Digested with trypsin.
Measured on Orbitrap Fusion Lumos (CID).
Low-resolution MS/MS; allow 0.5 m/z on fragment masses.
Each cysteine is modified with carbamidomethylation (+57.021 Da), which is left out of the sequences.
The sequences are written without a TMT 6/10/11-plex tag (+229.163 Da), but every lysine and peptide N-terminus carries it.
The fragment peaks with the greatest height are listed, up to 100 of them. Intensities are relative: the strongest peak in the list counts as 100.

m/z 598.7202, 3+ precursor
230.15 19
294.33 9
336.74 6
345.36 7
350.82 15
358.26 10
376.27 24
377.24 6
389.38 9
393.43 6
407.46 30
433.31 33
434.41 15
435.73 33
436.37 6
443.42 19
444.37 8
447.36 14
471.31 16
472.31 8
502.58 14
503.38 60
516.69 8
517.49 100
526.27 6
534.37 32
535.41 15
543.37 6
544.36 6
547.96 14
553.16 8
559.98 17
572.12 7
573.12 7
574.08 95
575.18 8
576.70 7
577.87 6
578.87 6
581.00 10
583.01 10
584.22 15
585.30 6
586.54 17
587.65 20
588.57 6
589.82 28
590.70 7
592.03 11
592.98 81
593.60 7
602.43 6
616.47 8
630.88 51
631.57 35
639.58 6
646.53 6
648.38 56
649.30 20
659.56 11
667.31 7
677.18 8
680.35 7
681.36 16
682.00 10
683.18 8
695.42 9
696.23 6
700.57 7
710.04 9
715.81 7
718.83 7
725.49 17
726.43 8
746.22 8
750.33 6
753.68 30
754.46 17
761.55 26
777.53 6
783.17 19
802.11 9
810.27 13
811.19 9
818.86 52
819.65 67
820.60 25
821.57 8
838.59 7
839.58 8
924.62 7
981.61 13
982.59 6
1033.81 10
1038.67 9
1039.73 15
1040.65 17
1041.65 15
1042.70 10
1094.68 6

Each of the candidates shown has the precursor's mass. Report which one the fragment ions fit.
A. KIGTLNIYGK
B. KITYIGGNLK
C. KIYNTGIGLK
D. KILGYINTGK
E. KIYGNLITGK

Candidate D. Matched b and y ions: 11 for A, 8 for B, 10 for C, 21 for D and 14 for E.

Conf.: 99%
Fragment assignments:
- b5(2+), 517.49
- b6(2+), 574.08
- precursor-18(3+), 592.98
- y4, 648.38
- b7(2+), 630.88
- y2, 433.31
- b4(2+), 435.73
- y3, 534.37
- b3(2+), 407.46
- y5, 761.55
- y1, 376.27
- y4 isotope, 649.30
- b8(2+), 681.36
- b2(2+), 350.82
- y3 isotope, 535.41
- y8(2+), 547.96
- y7, 981.61
- b5, 1033.81
- y1-18, 358.26
- b9(2+), 710.04
- b1(2+), 294.33
- b2, 700.57
- y6, 924.62
- y7 isotope, 982.59
- y8, 1094.68
- y1 isotope, 377.24